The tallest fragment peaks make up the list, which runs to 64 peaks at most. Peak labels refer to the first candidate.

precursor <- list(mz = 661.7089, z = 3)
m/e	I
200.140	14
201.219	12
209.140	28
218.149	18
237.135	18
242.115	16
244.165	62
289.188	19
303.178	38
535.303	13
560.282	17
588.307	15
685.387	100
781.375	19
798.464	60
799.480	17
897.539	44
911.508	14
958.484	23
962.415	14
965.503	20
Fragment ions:
* 200.14 = y2-H2O+
* 218.15 = y2+
* 242.12 = b3-H2O+
* 289.19 = y3+
* 588.31 = b6+
* 685.39 = y7+
* 798.46 = y8+
* 897.54 = y9+
* 958.48 = b10+
Best match: STAKAEAEGLKVLPVAEAAK
Match probability: 90%
Not ruled out: none found
Modified residues: none; Molecular formula: C87H151N23O29; Matched intensity: 53%; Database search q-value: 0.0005; Observed mass: 1982.105 Da

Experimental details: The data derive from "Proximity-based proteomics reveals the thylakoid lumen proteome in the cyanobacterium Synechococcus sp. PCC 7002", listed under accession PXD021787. Species listed for the study: Synechococcus sp. and Picosynechococcus sp. PCC 7002. APEX2 proximity labelling was used to map the thylakoid lumen proteome of the cyanobacterium Synechococcus sp. PCC 7002. Biotinylated proteins from cells expressing lumen-targeted PsbU-APEX2 were compared with those from cells expressing cytoplasmic GFP-APEX2 (two independent samples each) by label-free proteomics. In vivo biotin-phenol/H2O2 labelling, bead-beating lysis in RIPA buffer, streptavidin bead enrichment, on-bead trypsin digestion, STAGE-tip desalting; nanoLC on BEH C18 with a 160 min gradient, Q Exactive HF-X top-12 DDA; MaxQuant LFQ. Conditions of this sample: strain: PCC 7002; material: cells; medium: A+ medium, 37 °C, continuous light; treatment: biotin-phenol 2.5 mM 30 min then H2O2 10 mM 1 min (APEX2 labelling); extract: streptavidin enrichment of biotinylated proteins, on-bead trypsin digest. Digested with trypsin. Instrument | Q Exactive HF-X. Note that fragments of known charge are reported as if singly charged.